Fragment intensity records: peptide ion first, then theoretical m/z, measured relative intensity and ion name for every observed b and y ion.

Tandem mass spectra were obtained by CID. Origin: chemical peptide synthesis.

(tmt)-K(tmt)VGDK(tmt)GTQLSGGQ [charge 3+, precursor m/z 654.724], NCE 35
m/z=204.098; h=41; annotation=y2
m/z=261.119; h=41; annotation=y3
m/z=294.218; h=122; annotation=b1^2+
m/z=343.752; h=82; annotation=b2^2+
m/z=348.151; h=82; annotation=y4
m/z=372.263; h=82; annotation=b3^2+
m/z=429.776; h=877; annotation=b4^2+
m/z=461.235; h=61; annotation=y5
m/z=552.814; h=82; annotation=y9^2+
m/z=587.428; h=551; annotation=b1
m/z=589.294; h=102; annotation=y6
m/z=608.405; h=327; annotation=b5^2+
m/z=610.328; h=143; annotation=y10^2+
m/z=636.916; h=714; annotation=b6^2+
m/z=638.838; h=245; annotation=y11^2+
m/z=686.497; h=82; annotation=b2
m/z=687.440; h=224; annotation=b7^2+
m/z=688.373; h=41; annotation=y12^2+
m/z=690.342; h=41; annotation=y7
m/z=743.518; h=61; annotation=b3
m/z=747.363; h=20; annotation=y8
m/z=751.469; h=633; annotation=b8^2+
m/z=808.011; h=796; annotation=b9^2+
m/z=851.527; h=327; annotation=b10^2+
m/z=858.545; h=327; annotation=b4
m/z=880.038; h=265; annotation=b11^2+
m/z=908.548; h=1000; annotation=b12^2+
m/z=1104.621; h=327; annotation=y9
m/z=1276.669; h=41; annotation=y11
m/z=1375.738; h=20; annotation=y12

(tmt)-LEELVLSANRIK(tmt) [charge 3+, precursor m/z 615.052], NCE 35
m/z=323.234; h=31; annotation=y3^2+
m/z=343.254; h=250; annotation=b1
m/z=376.276; h=781; annotation=y1
m/z=415.774; h=94; annotation=y5^2+
m/z=459.290; h=125; annotation=y6^2+
m/z=472.297; h=312; annotation=b2
m/z=489.360; h=688; annotation=y2
m/z=515.832; h=188; annotation=y7^2+
m/z=565.366; h=219; annotation=y8^2+
m/z=601.339; h=531; annotation=b3
m/z=621.908; h=469; annotation=y9^2+
m/z=677.898; h=781; annotation=b10^2+
m/z=686.430; h=688; annotation=y10^2+
m/z=714.424; h=562; annotation=b4
m/z=734.440; h=250; annotation=b11^2+
m/z=750.951; h=1000; annotation=y11^2+
m/z=759.504; h=31; annotation=y4
m/z=813.492; h=938; annotation=b5
m/z=830.541; h=62; annotation=y5
m/z=917.573; h=125; annotation=y6
m/z=926.576; h=250; annotation=b6
m/z=1013.608; h=156; annotation=b7
m/z=1030.657; h=94; annotation=y7
m/z=1198.688; h=31; annotation=b9

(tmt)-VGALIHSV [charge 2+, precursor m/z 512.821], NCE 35
m/z=205.118; h=30; annotation=y2
m/z=329.239; h=30; annotation=b1
m/z=342.177; h=210; annotation=y3
m/z=410.766; h=1000; annotation=b6^2+
m/z=454.282; h=840; annotation=b7^2+
m/z=455.261; h=390; annotation=y4
m/z=457.297; h=30; annotation=b3
m/z=570.381; h=160; annotation=b4
m/z=683.465; h=890; annotation=b5
m/z=696.404; h=10; annotation=y7
m/z=820.524; h=70; annotation=b6

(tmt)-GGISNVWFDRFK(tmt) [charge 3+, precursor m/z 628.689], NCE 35
m/z=188.642; h=56; annotation=y1^2+
m/z=287.192; h=56; annotation=b1
m/z=340.226; h=1000; annotation=y3^2+
m/z=344.213; h=139; annotation=b2
m/z=376.276; h=333; annotation=y1
m/z=457.297; h=139; annotation=b3
m/z=471.274; h=56; annotation=y5^2+
m/z=523.344; h=417; annotation=y2
m/z=544.329; h=83; annotation=b4
m/z=564.314; h=83; annotation=y6^2+
m/z=613.848; h=111; annotation=y7^2+
m/z=658.372; h=389; annotation=b5
m/z=670.869; h=83; annotation=y8^2+
m/z=679.445; h=167; annotation=y3
m/z=681.362; h=306; annotation=b10^2+
m/z=714.385; h=167; annotation=y9^2+
m/z=754.896; h=111; annotation=b11^2+
m/z=757.441; h=500; annotation=b6
m/z=770.927; h=83; annotation=y10^2+
m/z=794.472; h=28; annotation=y4
m/z=799.438; h=194; annotation=y11^2+
m/z=941.541; h=56; annotation=y5
m/z=943.520; h=139; annotation=b7
m/z=1090.588; h=28; annotation=b8
m/z=1127.620; h=56; annotation=y6
m/z=1205.615; h=333; annotation=b9

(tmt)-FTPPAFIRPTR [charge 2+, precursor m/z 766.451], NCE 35
m/z=373.219; h=241; annotation=y3
m/z=377.239; h=552; annotation=b1
m/z=478.286; h=1000; annotation=b2
m/z=479.285; h=172; annotation=y8^2+
m/z=527.811; h=345; annotation=y9^2+
m/z=529.320; h=69; annotation=y4
m/z=575.339; h=69; annotation=b3
m/z=578.335; h=138; annotation=y10^2+
m/z=580.345; h=517; annotation=b8^2+
m/z=628.871; h=103; annotation=b9^2+
m/z=642.405; h=69; annotation=y5
m/z=672.392; h=34; annotation=b4
m/z=679.395; h=621; annotation=b10^2+
m/z=743.429; h=552; annotation=b5
m/z=789.473; h=69; annotation=y6
m/z=890.497; h=138; annotation=b6
m/z=957.563; h=69; annotation=y8
m/z=1003.581; h=138; annotation=b7
m/z=1054.616; h=793; annotation=y9
m/z=1155.663; h=241; annotation=y10
m/z=1159.682; h=276; annotation=b8
m/z=1357.783; h=172; annotation=b10

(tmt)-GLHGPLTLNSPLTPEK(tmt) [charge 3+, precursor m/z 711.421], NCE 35
m/z=297.682; h=20; annotation=b4^2+
m/z=301.689; h=40; annotation=y3^2+
m/z=352.213; h=30; annotation=y4^2+
m/z=376.276; h=70; annotation=y1
m/z=400.276; h=20; annotation=b2
m/z=402.750; h=50; annotation=b6^2+
m/z=453.274; h=50; annotation=b7^2+
m/z=457.281; h=140; annotation=y6^2+
m/z=500.797; h=160; annotation=y7^2+
m/z=505.318; h=30; annotation=y2
m/z=509.816; h=60; annotation=b8^2+
m/z=537.335; h=110; annotation=b3
m/z=557.819; h=30; annotation=y8^2+
m/z=566.837; h=300; annotation=b9^2+
m/z=594.356; h=40; annotation=b4
m/z=602.371; h=1000; annotation=y3
m/z=610.353; h=570; annotation=b10^2+
m/z=658.880; h=70; annotation=b11^2+
m/z=664.885; h=10; annotation=y10^2+
m/z=703.419; h=150; annotation=y4
m/z=715.422; h=80; annotation=b12^2+
m/z=765.946; h=480; annotation=b13^2+
m/z=769.953; h=10; annotation=y12^2+
m/z=798.464; h=50; annotation=y13^2+
m/z=804.493; h=30; annotation=b6
m/z=816.503; h=50; annotation=y5
m/z=878.993; h=40; annotation=b15^2+
m/z=905.541; h=20; annotation=b7
m/z=913.556; h=410; annotation=y6
m/z=1000.588; h=100; annotation=y7
m/z=1018.625; h=40; annotation=b8
m/z=1114.631; h=80; annotation=y8
m/z=1132.668; h=60; annotation=b9
m/z=1219.700; h=70; annotation=b10
m/z=1227.715; h=10; annotation=y9

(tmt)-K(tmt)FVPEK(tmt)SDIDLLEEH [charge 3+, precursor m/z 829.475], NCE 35
m/z=285.119; h=20; annotation=y2
m/z=414.162; h=20; annotation=y3
m/z=417.286; h=60; annotation=b3^2+
m/z=527.246; h=30; annotation=y4
m/z=530.334; h=20; annotation=b5^2+
m/z=587.428; h=50; annotation=b1
m/z=640.330; h=120; annotation=y5
m/z=708.963; h=30; annotation=b6^2+
m/z=714.383; h=50; annotation=y10^2+
m/z=734.497; h=160; annotation=b2
m/z=752.479; h=20; annotation=b7^2+
m/z=755.357; h=70; annotation=y6
m/z=809.992; h=400; annotation=b8^2+
m/z=833.565; h=50; annotation=b3
m/z=866.534; h=60; annotation=b9^2+
m/z=868.441; h=60; annotation=y7
m/z=924.048; h=630; annotation=b10^2+
m/z=950.499; h=30; annotation=y14^2+
m/z=980.590; h=160; annotation=b11^2+
m/z=983.468; h=10; annotation=y8
m/z=1037.132; h=180; annotation=b12^2+
m/z=1059.660; h=40; annotation=b5
m/z=1070.500; h=10; annotation=y9
m/z=1101.653; h=540; annotation=b13^2+
m/z=1166.174; h=1000; annotation=b14^2+
m/z=1503.950; h=20; annotation=b7
m/z=1653.853; h=10; annotation=y12

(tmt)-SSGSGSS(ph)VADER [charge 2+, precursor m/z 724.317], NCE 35
m/z=304.162; h=1000; annotation=y2
m/z=317.202; h=30; annotation=b1
m/z=404.234; h=40; annotation=b2
m/z=419.188; h=60; annotation=y3
m/z=450.677; h=10; annotation=y8^2+
m/z=461.256; h=40; annotation=b3
m/z=490.226; h=120; annotation=y4
m/z=548.288; h=70; annotation=b4
m/z=566.219; h=20; annotation=y11^2+
m/z=589.294; h=250; annotation=y5
m/z=605.309; h=100; annotation=b5
m/z=692.341; h=440; annotation=b6
m/z=756.292; h=10; annotation=y6
m/z=843.324; h=20; annotation=y7
m/z=859.340; h=20; annotation=b7
m/z=900.346; h=30; annotation=y8
m/z=958.408; h=10; annotation=b8
m/z=987.378; h=30; annotation=y9
m/z=1029.445; h=130; annotation=b9
m/z=1044.399; h=30; annotation=y10
m/z=1131.431; h=30; annotation=y11
m/z=1144.472; h=530; annotation=b10
m/z=1273.515; h=70; annotation=b11

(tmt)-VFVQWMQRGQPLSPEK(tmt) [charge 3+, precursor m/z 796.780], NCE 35
m/z=301.689; h=59; annotation=y3^2+
m/z=329.239; h=177; annotation=b1
m/z=345.205; h=44; annotation=y4^2+
m/z=376.276; h=735; annotation=y1
m/z=401.747; h=44; annotation=y5^2+
m/z=450.274; h=44; annotation=y6^2+
m/z=476.307; h=191; annotation=b2
m/z=505.318; h=132; annotation=y2
m/z=514.303; h=44; annotation=y7^2+
m/z=575.375; h=191; annotation=b3
m/z=602.371; h=559; annotation=y3
m/z=620.864; h=132; annotation=y9^2+
m/z=652.860; h=250; annotation=b8^2+
m/z=681.371; h=118; annotation=b9^2+
m/z=684.893; h=177; annotation=y10^2+
m/z=689.403; h=412; annotation=y4
m/z=703.434; h=456; annotation=b4
m/z=745.400; h=471; annotation=b10^2+
m/z=750.414; h=265; annotation=y11^2+
m/z=802.487; h=74; annotation=y5
m/z=843.453; h=279; annotation=y12^2+
m/z=850.469; h=191; annotation=b12^2+
m/z=889.513; h=162; annotation=b5
m/z=893.985; h=412; annotation=b13^2+
m/z=899.540; h=544; annotation=y6
m/z=907.483; h=338; annotation=y13^2+
m/z=942.511; h=44; annotation=b14^2+
m/z=957.017; h=338; annotation=y14^2+
m/z=1007.033; h=294; annotation=b15^2+
m/z=1020.554; h=206; annotation=b6
m/z=1027.599; h=59; annotation=y7
m/z=1030.551; h=1000; annotation=y15^2+
m/z=1084.620; h=147; annotation=y8
m/z=1148.612; h=74; annotation=b7
m/z=1240.721; h=29; annotation=y9
m/z=1304.714; h=29; annotation=b8
m/z=1361.735; h=44; annotation=b9
m/z=1489.794; h=88; annotation=b10
m/z=1685.900; h=15; annotation=y12
m/z=1699.930; h=15; annotation=b12
m/z=1786.962; h=15; annotation=b13

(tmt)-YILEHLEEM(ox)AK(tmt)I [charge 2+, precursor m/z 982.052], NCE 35
m/z=393.234; h=210; annotation=b1
m/z=489.360; h=140; annotation=y2
m/z=506.318; h=270; annotation=b2
m/z=560.397; h=120; annotation=y3
m/z=564.319; h=20; annotation=b7^2+
m/z=619.402; h=220; annotation=b3
m/z=672.855; h=20; annotation=y9^2+
m/z=702.358; h=20; annotation=b9^2+
m/z=707.432; h=110; annotation=y4
m/z=729.397; h=30; annotation=y10^2+
m/z=737.876; h=90; annotation=b10^2+
m/z=748.444; h=610; annotation=b4
m/z=785.939; h=80; annotation=y11^2+
m/z=836.475; h=140; annotation=y5
m/z=885.503; h=400; annotation=b5
m/z=916.505; h=1000; annotation=b11^2+
m/z=965.518; h=260; annotation=y6
m/z=998.587; h=190; annotation=b6
m/z=1078.602; h=150; annotation=y7
m/z=1127.630; h=230; annotation=b7
m/z=1215.661; h=380; annotation=y8
m/z=1256.672; h=270; annotation=b8
m/z=1344.703; h=120; annotation=y9
m/z=1403.708; h=60; annotation=b9
m/z=1457.787; h=120; annotation=y10
m/z=1474.745; h=70; annotation=b10
m/z=1570.871; h=50; annotation=y11

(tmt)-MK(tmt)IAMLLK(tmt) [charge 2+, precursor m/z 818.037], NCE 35
m/z=361.211; h=100; annotation=b1
m/z=376.276; h=890; annotation=y1
m/z=402.764; h=10; annotation=y5^2+
m/z=451.799; h=210; annotation=b4^2+
m/z=459.306; h=30; annotation=y6^2+
m/z=489.360; h=580; annotation=y2
m/z=517.319; h=300; annotation=b5^2+
m/z=573.861; h=310; annotation=b6^2+
m/z=602.444; h=460; annotation=y3
m/z=630.403; h=240; annotation=b7^2+
m/z=637.935; h=430; annotation=y7^2+
m/z=718.469; h=1000; annotation=b2
m/z=733.484; h=500; annotation=y4
m/z=831.553; h=390; annotation=b3
m/z=902.590; h=480; annotation=b4
m/z=917.606; h=670; annotation=y6
m/z=1033.630; h=650; annotation=b5
m/z=1146.714; h=830; annotation=b6
m/z=1259.798; h=680; annotation=b7
m/z=1274.863; h=230; annotation=y7

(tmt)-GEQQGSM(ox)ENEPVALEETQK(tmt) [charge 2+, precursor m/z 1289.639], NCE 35
m/z=544.293; h=71; annotation=b3
m/z=605.382; h=214; annotation=y3
m/z=672.351; h=143; annotation=b4
m/z=734.425; h=214; annotation=y4
m/z=816.405; h=143; annotation=b6
m/z=863.467; h=214; annotation=y5
m/z=976.551; h=214; annotation=y6
m/z=1047.588; h=428; annotation=y7
m/z=1092.483; h=71; annotation=b8
m/z=1206.526; h=143; annotation=b9
m/z=1243.710; h=1000; annotation=y9
m/z=1335.568; h=357; annotation=b10
m/z=1372.752; h=143; annotation=y10
m/z=1486.795; h=214; annotation=y11
m/z=1531.690; h=143; annotation=b12
m/z=1602.727; h=71; annotation=b13
m/z=1615.838; h=71; annotation=y12
m/z=1715.811; h=71; annotation=b14